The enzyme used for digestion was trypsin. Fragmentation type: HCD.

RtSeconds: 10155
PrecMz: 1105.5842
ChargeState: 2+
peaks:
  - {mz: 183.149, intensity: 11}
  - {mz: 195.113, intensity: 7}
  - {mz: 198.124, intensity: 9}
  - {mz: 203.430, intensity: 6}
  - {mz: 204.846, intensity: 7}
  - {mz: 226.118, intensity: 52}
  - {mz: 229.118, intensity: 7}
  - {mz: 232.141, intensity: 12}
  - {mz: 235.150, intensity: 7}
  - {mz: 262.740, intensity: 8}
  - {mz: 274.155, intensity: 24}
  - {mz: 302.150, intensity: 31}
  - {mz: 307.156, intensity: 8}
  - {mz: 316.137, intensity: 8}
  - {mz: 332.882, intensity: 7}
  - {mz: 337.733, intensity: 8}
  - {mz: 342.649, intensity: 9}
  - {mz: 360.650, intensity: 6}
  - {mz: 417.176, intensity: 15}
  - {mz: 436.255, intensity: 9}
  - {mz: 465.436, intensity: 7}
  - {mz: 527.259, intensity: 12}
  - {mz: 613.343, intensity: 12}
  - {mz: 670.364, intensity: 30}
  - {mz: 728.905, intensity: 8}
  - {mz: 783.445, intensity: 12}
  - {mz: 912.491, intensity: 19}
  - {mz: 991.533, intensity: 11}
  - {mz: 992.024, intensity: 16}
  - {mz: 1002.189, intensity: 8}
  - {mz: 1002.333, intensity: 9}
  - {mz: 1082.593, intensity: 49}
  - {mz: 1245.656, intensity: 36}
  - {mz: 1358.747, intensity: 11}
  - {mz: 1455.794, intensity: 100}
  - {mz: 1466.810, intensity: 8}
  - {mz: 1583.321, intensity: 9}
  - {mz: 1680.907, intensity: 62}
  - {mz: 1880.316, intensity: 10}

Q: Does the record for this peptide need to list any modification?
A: None to report.

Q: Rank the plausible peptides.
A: DIPGFPQPIYGIELGGPQVGR
Conf.: very strong

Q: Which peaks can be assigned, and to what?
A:
y2	232.141
y6	613.343
y7	670.364
y8	783.445
y9	912.491
y11	1082.593
y12	1245.656
y13	1358.747
y14	1455.794
y16	1680.907
y19++	991.533
b2	229.118
int. PQ-CO	198.124
int. PQ	226.118
int. PGF	302.150
int. PQPI	436.255
int. PGFPQ	527.259

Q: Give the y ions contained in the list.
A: y2, y6, y7, y8, y9, y11, y12, y13, y14, y16 and y19.

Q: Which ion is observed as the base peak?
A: Peak at m/z 1455.794, assigned y14: the last 14 residues (PIYGIELGGPQVGR), charge 1+.

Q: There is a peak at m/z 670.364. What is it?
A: The identity of the m/z 670.364 peak is y7: the last 7 residues (GGPQVGR), charge 1+.

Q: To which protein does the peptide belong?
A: Chlorophyllide reductase, BchX subunit (bchX, Q8KCJ6), residues 101 to 121.